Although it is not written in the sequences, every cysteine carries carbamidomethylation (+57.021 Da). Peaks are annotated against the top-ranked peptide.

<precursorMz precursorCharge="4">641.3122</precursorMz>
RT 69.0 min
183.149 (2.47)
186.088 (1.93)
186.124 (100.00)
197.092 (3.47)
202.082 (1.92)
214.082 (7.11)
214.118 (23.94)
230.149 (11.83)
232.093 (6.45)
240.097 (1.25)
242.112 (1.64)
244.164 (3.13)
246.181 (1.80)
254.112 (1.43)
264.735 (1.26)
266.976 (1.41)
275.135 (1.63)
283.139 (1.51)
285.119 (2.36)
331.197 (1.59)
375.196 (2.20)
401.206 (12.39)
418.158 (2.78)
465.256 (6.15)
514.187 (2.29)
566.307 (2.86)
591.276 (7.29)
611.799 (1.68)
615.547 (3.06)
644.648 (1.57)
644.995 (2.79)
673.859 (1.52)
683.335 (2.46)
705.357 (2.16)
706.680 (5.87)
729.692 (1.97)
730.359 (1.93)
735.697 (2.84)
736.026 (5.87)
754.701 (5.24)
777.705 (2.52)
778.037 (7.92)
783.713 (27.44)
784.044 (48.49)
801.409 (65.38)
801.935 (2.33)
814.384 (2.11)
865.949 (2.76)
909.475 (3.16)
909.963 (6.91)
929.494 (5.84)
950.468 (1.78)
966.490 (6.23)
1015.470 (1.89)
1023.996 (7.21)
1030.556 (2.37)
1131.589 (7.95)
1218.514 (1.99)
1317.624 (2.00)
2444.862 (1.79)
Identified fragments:
375.20: y3
591.28: y5
801.41: y7
401.21: y7 2+
929.49: y8
465.26: y8 2+
1030.56: y9
1131.59: y10
566.31: y10 2+
865.95: y15 2+
909.48: y16 2+
966.49: y17 2+
644.65: y17 3+
1024.00: y18 2+
706.68: y19 3+
735.70: y20 3+
754.70: y21 3+
783.71: y22 3+
214.12: b2
1218.51: b12
1015.47: y18-NH3 2+
197.09: b2-NH3
283.14: b3-H2O
186.12: a2
202.08: NS internal
214.08: SGS-H2O internal
230.15: TK internal
232.09: SGS internal
331.20: TTK internal
736.03: y20 3+ 13C
784.04: y22 3+ 13C
Likeliest peptide: NVSGSADNSEEKNVTTKPISEAER [0.99]
Formula: C103H172N32O44; Error: -0.3 ppm; Explained intensity: 85%; Bonds covered: 15 of 23; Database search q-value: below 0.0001

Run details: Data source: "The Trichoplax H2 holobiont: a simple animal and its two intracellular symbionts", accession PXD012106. The sample is from Trichoplax sp. H2. Conditions of this sample: material: whole animals. Digestion was done with trypsin. Fragmentation: HCD; instrument: Q Exactive.